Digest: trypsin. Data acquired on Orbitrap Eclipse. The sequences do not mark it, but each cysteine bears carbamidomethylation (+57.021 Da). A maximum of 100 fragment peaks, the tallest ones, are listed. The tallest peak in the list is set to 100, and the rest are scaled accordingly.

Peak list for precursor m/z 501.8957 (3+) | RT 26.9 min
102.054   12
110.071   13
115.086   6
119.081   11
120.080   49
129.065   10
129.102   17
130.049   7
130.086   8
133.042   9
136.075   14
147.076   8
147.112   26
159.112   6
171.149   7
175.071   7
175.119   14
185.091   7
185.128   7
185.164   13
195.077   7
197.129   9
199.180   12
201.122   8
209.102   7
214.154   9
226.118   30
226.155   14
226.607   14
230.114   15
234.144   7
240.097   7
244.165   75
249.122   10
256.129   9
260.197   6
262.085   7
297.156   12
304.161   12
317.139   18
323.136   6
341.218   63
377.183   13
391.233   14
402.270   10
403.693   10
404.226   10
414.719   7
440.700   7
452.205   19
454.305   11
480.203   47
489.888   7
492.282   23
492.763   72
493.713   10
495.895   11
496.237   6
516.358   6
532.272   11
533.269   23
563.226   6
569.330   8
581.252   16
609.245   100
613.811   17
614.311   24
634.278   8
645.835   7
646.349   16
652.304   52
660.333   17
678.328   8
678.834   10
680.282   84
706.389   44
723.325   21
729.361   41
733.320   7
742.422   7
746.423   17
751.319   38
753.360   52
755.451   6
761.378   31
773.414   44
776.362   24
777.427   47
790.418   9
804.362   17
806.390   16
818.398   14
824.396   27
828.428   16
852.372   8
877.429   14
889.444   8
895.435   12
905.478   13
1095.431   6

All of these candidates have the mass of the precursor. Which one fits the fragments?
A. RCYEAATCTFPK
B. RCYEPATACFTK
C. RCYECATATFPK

Choose A, RCYEAATCTFPK. Number of matched b and y ions: 14 for A, 5 for B and 8 for C.

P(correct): 99%
Fragment ions: E immonium = 102.054 | F immonium = 120.080 | y_1-H2O = 129.102 | y_1-NH3 = 130.086 | C(cam) immonium = 133.042 | Y immonium = 136.075 | y_1 = 147.112 | y_2-H2O = 226.155 | y_2 = 244.165 | internal TF = 249.122 | internal TC = 262.085 | b_2 = 317.139 | y_6++ = 377.183 | y_3 = 391.233 | y_7-H2O++ = 403.693 | a_3 = 452.205 | b_3 = 480.203 | y_4 = 492.282 | p-H2O+++ = 495.895 | a_4 = 581.252 | b_4 = 609.245 | b_5 = 680.282 | a_6 = 723.325 | b_6 = 751.319 | y_6 = 753.360 | y_7-H2O = 806.390 | y_7 = 824.396 | b_7 = 852.372 | y_8-H2O = 877.429 | y_8 = 895.435 | b_9-H2O = 1095.431